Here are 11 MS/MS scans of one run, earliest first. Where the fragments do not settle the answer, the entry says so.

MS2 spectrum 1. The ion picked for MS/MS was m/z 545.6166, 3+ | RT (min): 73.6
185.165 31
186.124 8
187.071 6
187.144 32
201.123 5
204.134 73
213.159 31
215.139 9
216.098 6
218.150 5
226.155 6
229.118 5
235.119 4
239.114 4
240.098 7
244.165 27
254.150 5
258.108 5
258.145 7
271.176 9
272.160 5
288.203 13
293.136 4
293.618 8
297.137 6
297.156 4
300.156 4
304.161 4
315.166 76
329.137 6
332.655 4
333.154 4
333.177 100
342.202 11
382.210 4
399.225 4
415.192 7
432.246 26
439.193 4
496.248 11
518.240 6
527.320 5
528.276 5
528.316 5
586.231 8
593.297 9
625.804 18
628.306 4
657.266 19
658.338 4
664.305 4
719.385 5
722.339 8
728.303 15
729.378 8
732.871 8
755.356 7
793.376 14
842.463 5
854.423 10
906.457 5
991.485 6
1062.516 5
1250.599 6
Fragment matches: -
First choice: not identified
Neutral mass: 1633.828 Da

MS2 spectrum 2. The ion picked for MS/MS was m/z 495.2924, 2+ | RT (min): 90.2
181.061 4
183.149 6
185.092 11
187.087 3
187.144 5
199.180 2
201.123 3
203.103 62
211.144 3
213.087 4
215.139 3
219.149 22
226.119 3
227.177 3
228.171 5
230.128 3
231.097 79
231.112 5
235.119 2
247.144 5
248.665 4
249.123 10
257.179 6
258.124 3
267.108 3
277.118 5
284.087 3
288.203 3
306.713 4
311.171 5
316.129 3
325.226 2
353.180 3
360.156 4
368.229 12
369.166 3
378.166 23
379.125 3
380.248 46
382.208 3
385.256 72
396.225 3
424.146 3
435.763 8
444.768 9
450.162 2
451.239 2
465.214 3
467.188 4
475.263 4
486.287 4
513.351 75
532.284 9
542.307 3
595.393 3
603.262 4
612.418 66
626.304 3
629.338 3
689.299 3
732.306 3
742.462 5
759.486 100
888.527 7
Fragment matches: 288.203 = y2 +LR; 385.256 = y3 +P; 513.351 = y4 +K; 257.179 = y4(2+); 612.418 = y5 +V; 306.713 = y5(2+); 759.486 = y6 +F; 380.248 = y6(2+); 888.527 = y7 +E; 444.768 = y7(2+); 231.097 = b2 +TE; 378.166 = b3 +F; 368.229 = y3-NH3; 248.665 = y4-NH3(2+); 595.393 = y5-NH3; 742.462 = y6-NH3; 435.763 = y7-H2O(2+); 213.087 = b2-H2O; 360.156 = b3-H2O; 203.103 = a2; 486.287 = p-H2O(2+); 183.149 = int PL-CO; 211.144 = int PL; 219.149 = int FV-CO; 228.171 = int VK; 247.144 = int FV; 249.123 = int EF-CO; 277.118 = int EF; 325.226 = int VKP
First choice: TEFVKPLR [99%]
Elemental formula: C46H76N12O12
Neutral mass: 988.570 Da
Peptide ends: one end was not made by the enzyme

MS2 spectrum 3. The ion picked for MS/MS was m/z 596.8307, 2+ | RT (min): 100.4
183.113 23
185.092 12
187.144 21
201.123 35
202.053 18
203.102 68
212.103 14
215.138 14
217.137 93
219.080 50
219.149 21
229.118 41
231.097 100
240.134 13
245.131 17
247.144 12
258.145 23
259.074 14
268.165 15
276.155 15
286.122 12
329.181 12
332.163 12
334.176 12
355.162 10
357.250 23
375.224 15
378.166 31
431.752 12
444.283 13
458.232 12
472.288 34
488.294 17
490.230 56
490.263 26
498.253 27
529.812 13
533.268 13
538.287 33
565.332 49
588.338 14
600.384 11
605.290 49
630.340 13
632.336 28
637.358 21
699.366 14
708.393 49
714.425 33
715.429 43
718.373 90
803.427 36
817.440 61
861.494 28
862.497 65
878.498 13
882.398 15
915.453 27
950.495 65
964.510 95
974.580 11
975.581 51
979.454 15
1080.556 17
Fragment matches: 472.288 = y4; 600.384 = y5 +K; 714.425 = y6 +N; 861.494 = y7 +F; 974.580 = y8 +I; 219.080 = b2 +AM(+15.99); 332.163 = b3 +I; 268.165 = b3-CH4SO
First choice: AM(+15.99)IFNKPSLR [80%]; or something else [20%]
Neutral mass: 1191.647 Da

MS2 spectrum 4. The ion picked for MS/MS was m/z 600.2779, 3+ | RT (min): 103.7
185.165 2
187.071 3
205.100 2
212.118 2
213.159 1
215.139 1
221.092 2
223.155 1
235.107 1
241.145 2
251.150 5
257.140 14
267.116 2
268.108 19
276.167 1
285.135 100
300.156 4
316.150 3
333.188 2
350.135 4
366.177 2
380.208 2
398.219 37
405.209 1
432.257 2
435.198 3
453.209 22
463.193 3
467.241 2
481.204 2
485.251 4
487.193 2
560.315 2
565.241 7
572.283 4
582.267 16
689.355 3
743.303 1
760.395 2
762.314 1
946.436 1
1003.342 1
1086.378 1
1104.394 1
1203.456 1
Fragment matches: 276.167 = y2 +TR; 333.188 = y3 +G; 432.257 = y4 +V; 560.315 = y5 +Q; 689.355 = y6 +E; 760.395 = y7 +A; 762.314 = b8
First choice: GGGTNM(+15.99)LDQFAEQVGTR with an M+2 precursor [70%]; or GGGTNM(+15.99)LDQ(+0.98)FAEQVGTR with an M+1 precursor [10%]; or GGGTN(+0.98)M(+15.99)LDQFAEQVGTR with an M+1 precursor [10%]
Neutral mass: 1797.812 Da (M+2 peak)

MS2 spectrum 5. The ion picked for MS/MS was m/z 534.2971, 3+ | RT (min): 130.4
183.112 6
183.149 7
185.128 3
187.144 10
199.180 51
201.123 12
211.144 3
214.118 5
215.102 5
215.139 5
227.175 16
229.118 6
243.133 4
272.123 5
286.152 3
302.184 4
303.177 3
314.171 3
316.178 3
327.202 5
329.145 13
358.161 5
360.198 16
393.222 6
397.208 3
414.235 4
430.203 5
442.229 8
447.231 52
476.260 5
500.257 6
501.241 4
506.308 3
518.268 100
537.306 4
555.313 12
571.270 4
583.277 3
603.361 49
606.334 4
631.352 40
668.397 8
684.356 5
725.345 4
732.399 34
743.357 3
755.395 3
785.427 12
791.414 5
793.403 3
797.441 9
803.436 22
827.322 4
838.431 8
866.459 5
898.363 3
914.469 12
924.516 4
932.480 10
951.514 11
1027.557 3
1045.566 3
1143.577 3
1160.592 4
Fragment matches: 303.177 = y2 +QR; 360.198 = y3 +G; 447.231 = y4 +S; 518.268 = y5 +A; 631.352 = y6 +L; 316.178 = y6(2+); 732.399 = y7 +T; 803.436 = y8 +A; 932.480 = y9 +E; 1045.566 = y10 +L; 1160.592 = y11 +D; 227.175 = b2 +LI; 555.313 = b6; 668.397 = b7 +L; 797.441 = b8 +E; 286.152 = y2-NH3; 430.203 = y4-NH3; 500.257 = y5-H2O; 501.241 = y5-NH3; 785.427 = y8-H2O; 914.469 = y9-H2O; 1027.557 = y10-H2O; 537.306 = b6-H2O; 951.514 = b10-H2O; 199.180 = a2; 185.128 = int LA; 187.144 = int TL-CO; 201.123 = int DL-CO; 214.118 = int GGV; 215.102 = int VD; 215.139 = int TL; 229.118 = int DL; 243.133 = int LE; 272.123 = int GVD; 314.171 = int LEA; 327.202 = int IGGV; 329.145 = int GGVD; 358.161 = int DLE
First choice: LIGGVDLEATLASGQR with an M+1 precursor [99%]
Elemental formula: C68H118N20O24
Neutral mass: 1599.869 Da (M+1 peak)

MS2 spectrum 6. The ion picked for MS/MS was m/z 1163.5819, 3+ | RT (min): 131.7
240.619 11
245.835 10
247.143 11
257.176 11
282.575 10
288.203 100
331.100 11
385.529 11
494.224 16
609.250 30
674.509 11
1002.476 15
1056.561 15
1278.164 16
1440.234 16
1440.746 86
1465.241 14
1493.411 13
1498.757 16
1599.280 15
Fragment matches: 288.203 = y2 +LR; 1440.746 = y29(2+); 1599.280 = y32(2+) +SDD; 494.224 = b4; 609.250 = b5 +D
First choice: KYSDDPASATN(+0.98)GGLITSGSGNPDLEVATLRPDLR [35%]; or KYSDDPASATNGGLITSGSGNPDLEVATLRPDLR with an M+1 precursor [15%]; or KYSDDPASATNGGLITSGSGN(+0.98)PDLEVATLRPDLR [10%]; or something else [40%]
Neutral mass: 3487.724 Da

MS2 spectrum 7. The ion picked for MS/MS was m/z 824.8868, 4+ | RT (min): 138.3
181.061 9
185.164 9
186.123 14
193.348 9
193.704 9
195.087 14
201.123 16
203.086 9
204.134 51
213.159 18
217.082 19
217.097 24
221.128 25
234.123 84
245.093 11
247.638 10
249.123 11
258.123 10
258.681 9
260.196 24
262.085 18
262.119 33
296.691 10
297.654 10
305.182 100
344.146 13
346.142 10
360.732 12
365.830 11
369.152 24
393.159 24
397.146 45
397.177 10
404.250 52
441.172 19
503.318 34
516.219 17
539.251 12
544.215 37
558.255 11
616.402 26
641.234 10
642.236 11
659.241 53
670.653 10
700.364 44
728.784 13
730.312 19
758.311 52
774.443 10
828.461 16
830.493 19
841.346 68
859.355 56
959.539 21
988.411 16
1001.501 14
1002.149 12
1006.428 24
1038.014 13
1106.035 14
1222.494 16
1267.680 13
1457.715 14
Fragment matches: 204.134 = y2 +GK; 305.182 = y3 +T; 404.250 = y4 +V; 503.318 = y5 +V; 616.402 = y6 +L; 830.493 = y8 +DV; 959.539 = y9 +E; 1001.501 = y18(2+); 397.146 = b4; 544.215 = b5 +F; 659.241 = b6 +D; 758.311 = b7 +V; 859.355 = b8 +T; 1006.428 = b9 +F; 1222.494 = b11 +TD; 730.312 = b20(3+); 186.123 = y2-H2O; 641.234 = b6-H2O; 841.346 = b8-H2O; 988.411 = b9-H2O; 369.152 = a4; 516.219 = a5; 185.164 = int VL-CO; 195.087 = int GH; 201.123 = int VT; 213.159 = int VL; 217.082 = int TD; 221.128 = int TF-CO; 234.123 = int NF-CO; 249.123 = int TF; 262.119 = int NF; 344.146 = int EDV; 642.236 = b6-H2O M+1
First choice: SDGHFDVTFTDANGSEHKENFEDVLVVTGK with an M+2 precursor [99%]
Elemental formula: C143H212N38O52
Neutral mass: 3295.518 Da (M+2 peak)

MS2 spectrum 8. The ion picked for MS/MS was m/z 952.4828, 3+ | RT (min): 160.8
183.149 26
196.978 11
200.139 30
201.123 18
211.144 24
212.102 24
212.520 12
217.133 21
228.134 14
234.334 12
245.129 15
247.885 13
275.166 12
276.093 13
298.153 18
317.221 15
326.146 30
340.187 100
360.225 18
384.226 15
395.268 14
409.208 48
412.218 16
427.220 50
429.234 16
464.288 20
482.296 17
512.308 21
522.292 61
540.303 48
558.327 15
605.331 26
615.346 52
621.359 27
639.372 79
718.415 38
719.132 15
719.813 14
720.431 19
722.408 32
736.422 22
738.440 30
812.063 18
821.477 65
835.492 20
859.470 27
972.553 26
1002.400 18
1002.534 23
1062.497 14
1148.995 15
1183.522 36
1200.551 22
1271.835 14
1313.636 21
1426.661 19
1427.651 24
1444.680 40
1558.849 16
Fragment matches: 360.225 = y4; 558.327 = y6 +PT; 615.346 = y7 +G; 859.470 = y9 +MI; 972.553 = y10 +I; 1200.551 = b10; 1313.636 = b11 +I; 1444.680 = b12 +M; 1183.522 = b10-NH3; 1426.661 = b12-H2O; 1427.651 = b12-NH3
First choice: QNVSEELRDEIMPNN(+0.98)IIMIGPTGVGK [40%]; or QNVSEELRDEIMPN(+0.98)NIIMIGPTGVGK [25%]; or QNVSEELRDEIMPNNIIMIGPTGVGK with an M+1 precursor [25%]
Neutral mass: 2854.427 Da

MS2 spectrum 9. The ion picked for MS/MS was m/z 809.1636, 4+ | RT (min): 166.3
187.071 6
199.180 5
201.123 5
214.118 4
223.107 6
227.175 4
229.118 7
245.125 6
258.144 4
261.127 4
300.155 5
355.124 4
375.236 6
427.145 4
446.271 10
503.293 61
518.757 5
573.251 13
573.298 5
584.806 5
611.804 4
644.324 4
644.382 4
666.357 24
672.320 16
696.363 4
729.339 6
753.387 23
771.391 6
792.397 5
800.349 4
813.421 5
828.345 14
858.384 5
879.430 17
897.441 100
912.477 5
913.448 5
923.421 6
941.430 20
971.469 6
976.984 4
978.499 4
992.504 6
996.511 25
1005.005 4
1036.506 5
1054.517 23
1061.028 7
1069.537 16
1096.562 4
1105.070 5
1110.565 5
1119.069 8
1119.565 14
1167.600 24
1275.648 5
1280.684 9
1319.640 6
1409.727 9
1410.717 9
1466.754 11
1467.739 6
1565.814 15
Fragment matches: 375.236 = y3 +ISR; 446.271 = y4 +A; 503.293 = y5 +G; 666.357 = y6 +Y; 753.387 = y7 +S; 897.441 = y9 +SG; 996.511 = y10 +V; 976.984 = y19(2+); 828.345 = b8; 941.430 = b9 +I; 1054.517 = b10 +I; 1167.600 = b11 +I; 1280.684 = b12 +L; 1409.727 = b13 +E; 1466.754 = b14 +G; 1565.814 = b15 +V; 1005.005 = b19(2+); 1069.537 = b20(2+) +E; 1119.069 = b21(2+) +V; 245.125 = y2-NH3; 792.397 = y8-H2O; 879.430 = y9-H2O; 978.499 = y10-H2O; 923.421 = b9-H2O; 1036.506 = b10-H2O; 518.757 = b10-H2O(2+); 696.363 = b13-H2O(2+); 1061.028 = b20-NH3(2+); 1110.565 = b21-NH3(2+); 800.349 = a8; 187.071 = int EG; 199.180 = int II-CO; 201.123 = int IS; 227.175 = int II; 229.118 = int EV; 258.144 = int KE; 300.155 = int LEG; 1119.565 = b21(2+) M+1
First choice: TGTTDNTHIIILEGVKEGEEVVSGSYGAISR with an M+1 precursor [99%]
Elemental formula: C138H226N38O51
Neutral mass: 3232.625 Da (M+1 peak)

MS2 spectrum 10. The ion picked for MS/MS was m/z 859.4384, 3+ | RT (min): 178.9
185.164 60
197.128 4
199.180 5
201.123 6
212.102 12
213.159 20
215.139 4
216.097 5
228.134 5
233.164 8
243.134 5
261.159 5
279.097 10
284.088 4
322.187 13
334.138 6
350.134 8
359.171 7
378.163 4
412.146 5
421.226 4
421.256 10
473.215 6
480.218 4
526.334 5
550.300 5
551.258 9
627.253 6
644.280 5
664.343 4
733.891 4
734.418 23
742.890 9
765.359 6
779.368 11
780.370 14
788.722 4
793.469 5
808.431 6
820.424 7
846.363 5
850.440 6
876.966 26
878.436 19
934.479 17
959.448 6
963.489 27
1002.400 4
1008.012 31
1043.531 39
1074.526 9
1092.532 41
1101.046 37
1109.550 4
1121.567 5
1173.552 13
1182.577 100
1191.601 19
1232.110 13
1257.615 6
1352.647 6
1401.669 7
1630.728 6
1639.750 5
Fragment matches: 322.187 = y2 +FR; 421.256 = y3 +V; 550.300 = y4 +E; 734.418 = y6 +AL; 963.489 = y9 +GGD; 1092.532 = y10 +E; 1191.601 = y11 +V; 934.479 = y17(2+); 1008.012 = y18(2+) +F; 1043.531 = y19(2+) +A; 1101.046 = y20(2+) +D; 1182.577 = y21(2+) +Y; 788.722 = y21(3+); 1232.110 = y22(2+) +V; 213.159 = b2 +IV; 846.363 = b7; 959.448 = b8 +I; 1257.615 = b11 +IAN; 742.890 = b13(2+) +KV; 1074.526 = y10-H2O; 733.891 = b13-H2O(2+); 185.164 = a2; 215.139 = int LE-CO; 243.134 = int LE; 279.097 = int YD; 334.138 = int DAF; 350.134 = int YDA; 378.163 = int VYD
First choice: IVYDAFDIIANKVEGGDALEVFR with a sodium ion in place of a proton (+21.982 Da); the site is not settled [90%]
Neutral mass: 2575.293 Da

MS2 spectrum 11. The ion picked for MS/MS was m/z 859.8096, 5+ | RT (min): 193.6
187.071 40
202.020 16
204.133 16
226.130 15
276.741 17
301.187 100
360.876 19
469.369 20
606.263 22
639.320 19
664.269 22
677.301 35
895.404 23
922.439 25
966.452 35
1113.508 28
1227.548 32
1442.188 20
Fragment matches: 204.133 = y2 +GK; 301.187 = y3 +P; 187.071 = b2 +DA; 606.263 = b6; 677.301 = b7 +A; 895.404 = b9 +FA; 966.452 = b10 +A; 1113.508 = b11 +F
First choice: DAAPNHAFAAFYSWLDREFGADALLHFGTHGALEFM(+15.99)PGK with an M+1 precursor [40%]; or DAAPNHAFAAFYSW(+15.99)LDREFGADALLHFGTHGALEFMPGK with an M+1 precursor [15%]; or something else [45%]
Neutral mass: 4294.012 Da (M+1 peak)

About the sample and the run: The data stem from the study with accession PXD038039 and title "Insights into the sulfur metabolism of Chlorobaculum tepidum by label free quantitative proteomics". Organism(s): Chlorobaculum tepidum TLS. Experimental condition: material: whole cell lysate; time: 20 hours post incubation. Enzymatic digestion was performed using trypsin. The data were collected using HCD fragmentation.